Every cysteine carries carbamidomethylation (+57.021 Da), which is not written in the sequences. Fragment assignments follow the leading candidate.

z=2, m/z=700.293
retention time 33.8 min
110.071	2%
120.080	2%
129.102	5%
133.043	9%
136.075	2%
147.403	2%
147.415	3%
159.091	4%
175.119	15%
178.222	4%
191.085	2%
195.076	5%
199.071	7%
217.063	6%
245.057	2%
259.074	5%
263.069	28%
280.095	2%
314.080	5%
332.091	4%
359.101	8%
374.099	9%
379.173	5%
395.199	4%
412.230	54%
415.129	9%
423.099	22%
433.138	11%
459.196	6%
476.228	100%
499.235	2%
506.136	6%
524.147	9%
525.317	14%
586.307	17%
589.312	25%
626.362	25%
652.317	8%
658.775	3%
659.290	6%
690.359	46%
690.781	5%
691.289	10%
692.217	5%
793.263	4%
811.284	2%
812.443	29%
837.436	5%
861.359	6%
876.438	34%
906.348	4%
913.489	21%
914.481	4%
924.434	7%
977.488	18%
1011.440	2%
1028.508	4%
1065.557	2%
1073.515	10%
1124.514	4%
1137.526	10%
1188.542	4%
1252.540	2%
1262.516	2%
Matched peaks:
175.119,y1 +R
379.173,y3 +GM[+15.9949]
476.228,y4 +P
589.312,y5 +L
690.359,y6 +T
876.438,y7 +W
977.488,y8 +T
1137.526,y9 +C
1252.540,y10 +D
263.069,b2 +M[+15.9949]D
423.099,b3 +C
524.147,b4 +T
412.230,y4-CH4SO
459.196,y4-NH3
525.317,y5-CH4SO
626.362,y6-CH4SO
812.443,y7-CH4SO
913.489,y8-CH4SO
1073.515,y9-CH4SO
1188.542,y10-CH4SO
199.071,b2-CH4SO
245.057,b2-H2O
359.101,b3-CH4SO
506.136,b4-H2O
692.217,b5-H2O
793.263,b6-H2O
906.348,b7-H2O
691.289,p-H2O++
133.043,imm(C(cam))
159.091,imm(W)
914.481,y8-CH4SO M+1
Hits:
1. M[+15.9949]DCTWTLPGM[+15.9949]R: secure
Monoisotopic mass: 1398.5730 Da | Share of listed intensity explained: 77% | Backbone bonds with an ion: 9 of 10 | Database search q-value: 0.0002 | Residues the ladder does not order: G9-M10

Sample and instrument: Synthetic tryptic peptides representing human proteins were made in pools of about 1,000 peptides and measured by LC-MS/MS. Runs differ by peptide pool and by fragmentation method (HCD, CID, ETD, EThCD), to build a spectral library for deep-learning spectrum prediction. Sample conditions: run type: standard; material: synthetic tryptic peptide pool. MS/MS on Orbitrap Fusion ETD, fragmentation by HCD. The peptides are synthetic standards.